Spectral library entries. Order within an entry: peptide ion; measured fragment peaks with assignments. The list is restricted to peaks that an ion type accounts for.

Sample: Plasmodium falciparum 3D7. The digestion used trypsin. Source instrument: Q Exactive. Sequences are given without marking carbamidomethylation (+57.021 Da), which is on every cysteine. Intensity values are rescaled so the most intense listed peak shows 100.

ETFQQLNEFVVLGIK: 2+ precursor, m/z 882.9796
129.102 83 (y1-H2O)
130.086 39 (y1-NH3)
147.113 79 (y1)
203.102 18 (a2)
213.087 68 (b2-H2O)
231.097 39 (b2)
260.196 28 (y2)
270.181 25 (int VLG)
284.196 26 (int LGI)
317.218 81 (y3)
339.166 16 (int LNE-H2O)
357.176 26 (int LNE)
360.155 53 (b3-H2O)
377.181 38 (int TFQ)
391.160 39 (int NEF)
404.190 39 (int FQQ)
430.302 100 (y4)
488.214 24 (b4-H2O)
490.229 39 (int NEFV)
529.371 71 (y5)
628.438 37 (y6)
775.505 54 (y7)
904.549 34 (y8)
1018.592 96 (y9)
1131.675 83 (y10)
1242.707 32 (y11-NH3)
1259.733 46 (y11)
How sure: 99%

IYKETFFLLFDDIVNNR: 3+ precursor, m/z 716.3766
158.092 4 (y1-NH3)
175.119 18 (y1)
185.165 4 (int IV-CO)
199.181 8 (int LL-CO)
213.160 4 (int IV)
214.119 3 (int VN)
221.128 7 (int TF-CO)
227.175 5 (int LL)
229.093 3 (int NN)
233.165 24 (int FL-CO)
235.108 9 (int FD-CO)
240.134 3 (int KE-H2O)
249.123 7 (int TF)
249.160 16 (a2)
258.145 4 (int KE)
261.160 15 (int FL)
263.103 11 (int FD)
267.149 6 (int FF-CO)
272.135 11 (y2-NH3)
277.155 5 (b2)
289.162 11 (y2)
292.165 7 (int YK)
295.144 7 (int FF)
344.145 8 (int DDI)
360.155 8 (int ETF-H2O)
374.243 6 (int FLL)
376.186 5 (int LFD)
378.129 26 (int FDD)
378.163 5 (int ETF)
386.178 18 (y3-NH3)
396.192 8 (int TFF)
403.205 43 (y3)
405.249 4 (b3)
408.228 5 (int FFL)
421.208 2 (int YKE)
485.246 9 (y4-NH3)
491.214 10 (int LFDD)
502.273 80 (y4)
506.261 4 (int KETF)
509.276 6 (int TFFL)
516.282 3 (b4-H2O)
525.234 4 (int ETFF)
534.292 8 (b4)
598.330 4 (y5-NH3)
615.357 74 (y5)
713.358 6 (y6-NH3)
730.383 72 (y6)
754.413 3 (a6)
764.398 6 (b6-H2O)
782.408 16 (b6)
827.402 4 (y7-H2O)
845.410 99 (y7)
901.481 11 (a7)
911.465 7 (b7-H2O)
929.476 36 (b7)
974.469 6 (y8-H2O)
992.479 100 (y8)
1014.565 5 (a8)
1024.551 7 (b8-H2O)
1042.560 28 (b8)
1087.551 3 (y9-H2O)
1105.563 29 (y9)
1137.627 3 (b9-H2O)
1155.648 7 (b9)
1218.646 5 (y10)
How sure: 99%

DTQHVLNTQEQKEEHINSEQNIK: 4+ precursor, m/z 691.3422
198.088 6 (int NT-H2O)
199.072 34 (b2-H2O)
200.140 14 (int LN-CO)
209.140 26 (int HV-CO)
212.103 15 (int TQ-H2O)
216.098 25 (int NT)
228.135 26 (int LN)
230.114 14 (int TQ)
237.135 31 (int HV)
239.114 8 (int EH-CO)
240.098 36 (int QE-H2O)
240.135 35 (int KE-H2O)
243.109 10 (int QN)
249.099 27 (int EH-H2O)
258.109 25 (int QE)
258.146 11 (int KE)
260.197 15 (y2)
267.109 10 (int EH)
327.131 11 (b3-H2O)
339.165 8 (b6-NH3(2+))
357.213 9 (y3-NH3)
374.240 11 (y3)
454.204 29 (a4)
482.201 76 (b4)
502.297 9 (y4)
553.273 12 (a5)
560.930 9 (b14(3+))
581.268 77 (b5)
606.305 9 (y10(2+))
652.321 13 (y16(3+))
676.339 10 (b6-H2O)
694.352 46 (b6)
718.372 41 (y6)
734.874 25 (y12(2+))
797.037 11 (b20(3+))
808.393 26 (b7)
815.393 12 (y7-NH3)
832.417 100 (y7)
840.894 14 (b14(2+))
854.419 13 (y14-H2O(2+))
918.942 15 (y15-NH3(2+))
945.499 35 (y8)
1579.767 36 (y13-NH3)
1817.844 33 (b15)
How sure: 99%

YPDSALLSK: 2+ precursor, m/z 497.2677
70.066 56 (P immonium)
84.081 41 (K-NH3 immonium)
86.097 100 (L/I immonium)
88.040 6 (D immonium)
101.108 3 (K immonium)
129.102 39 (y1-H2O)
130.086 13 (y1-NH3)
136.076 97 (Y immonium)
147.113 17 (y1)
157.134 2 (int AL-CO)
173.128 3 (int LS-CO)
183.113 1 (int LS-H2O)
185.092 5 (int PD-CO)
185.129 2 (int AL)
199.180 4 (int LL-CO)
201.123 3 (int LS)
213.087 9 (int PD)
227.175 2 (int LL)
233.129 2 (a2)
234.145 6 (y2)
272.160 3 (int SAL)
274.104 2 (int DSA)
300.119 2 (int PDS)
347.229 4 (y3)
371.155 2 (int PDSA)
387.185 2 (int DSAL)
460.314 2 (y4)
484.240 3 (int PDSAL)
618.384 5 (y6)
733.409 7 (y7)
830.462 13 (y8)
How sure: 99%

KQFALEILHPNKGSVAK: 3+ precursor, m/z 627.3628
130.086 41 (y1-NH3)
147.113 48 (y1)
200.139 22 (y2-H2O)
218.150 28 (y2)
239.150 22 (b2-H2O)
257.161 12 (b2)
314.171 11 (int ALE)
332.197 7 (int FAL)
340.199 8 (int PNK)
356.219 6 (int LEI)
427.255 9 (int ALEI)
460.259 6 (y9-H2O(2+))
461.240 15 (int FALE)
461.272 15 (y5)
583.320 11 (int PNKGSV)
589.368 9 (y6)
717.395 9 (b6)
782.456 7 (y8-H2O)
800.462 100 (y8)
830.479 11 (b7)
919.511 8 (y9-H2O)
937.521 20 (y9)
943.565 13 (b8)
1050.604 12 (y10)
1292.733 10 (y12)
1405.815 16 (y13)
1476.848 7 (b13)
1623.919 14 (y15)
How sure: 99%